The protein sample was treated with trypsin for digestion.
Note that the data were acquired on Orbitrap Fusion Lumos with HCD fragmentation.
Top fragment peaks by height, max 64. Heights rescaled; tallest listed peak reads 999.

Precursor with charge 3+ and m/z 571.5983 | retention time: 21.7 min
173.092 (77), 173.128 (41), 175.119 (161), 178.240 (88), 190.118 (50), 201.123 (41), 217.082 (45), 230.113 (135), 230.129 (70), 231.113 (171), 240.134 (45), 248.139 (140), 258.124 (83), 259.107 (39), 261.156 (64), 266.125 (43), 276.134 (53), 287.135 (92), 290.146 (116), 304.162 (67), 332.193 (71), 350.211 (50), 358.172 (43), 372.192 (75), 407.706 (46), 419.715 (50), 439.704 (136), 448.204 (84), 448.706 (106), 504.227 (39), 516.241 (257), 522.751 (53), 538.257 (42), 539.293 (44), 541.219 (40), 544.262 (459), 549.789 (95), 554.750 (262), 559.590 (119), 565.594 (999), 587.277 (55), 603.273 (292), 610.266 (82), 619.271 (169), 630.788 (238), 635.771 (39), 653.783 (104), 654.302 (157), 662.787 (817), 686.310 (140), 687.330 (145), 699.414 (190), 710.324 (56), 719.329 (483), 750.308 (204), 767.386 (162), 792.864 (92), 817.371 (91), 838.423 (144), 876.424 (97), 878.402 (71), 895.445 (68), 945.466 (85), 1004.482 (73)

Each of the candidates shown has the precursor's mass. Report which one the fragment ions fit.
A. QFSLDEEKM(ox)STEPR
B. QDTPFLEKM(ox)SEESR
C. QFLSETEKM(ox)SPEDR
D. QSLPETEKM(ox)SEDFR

Candidate C, QFLSETEKM(ox)SPEDR. Count of matched b and y ions: 5 for A, 2 for B, 14 for C and 2 for D.

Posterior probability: 0.99
Matched peaks:
parent-H2O+++	565.594
y11++	662.787
y12++	719.329
y5+	603.273
y9++	554.750
y4+	516.241
y11-CH4SO++	630.788
y6+	750.308
y10++	619.271
y1+	175.119
y12-CH4SO++	687.330
y6-CH4SO+	686.310
a2+	248.139
y7++	439.704
y2+	290.146
y11-H2O++	653.783
y13++	792.864
b7-H2O+	817.371
b8-H2O+	945.466
b2-H2O+	258.124
y10-H2O++	610.266
b3-NH3+	372.192
y7+	878.402
y12-H2O++	710.324
b5-H2O+	587.277
y9-CH4SO++	522.751
b2+	276.134
y7-CH4SO++	407.706
internal SE	217.082
internal LS-CO	173.128
internal LS	201.123
y8++	504.227
b2-NH3+	259.107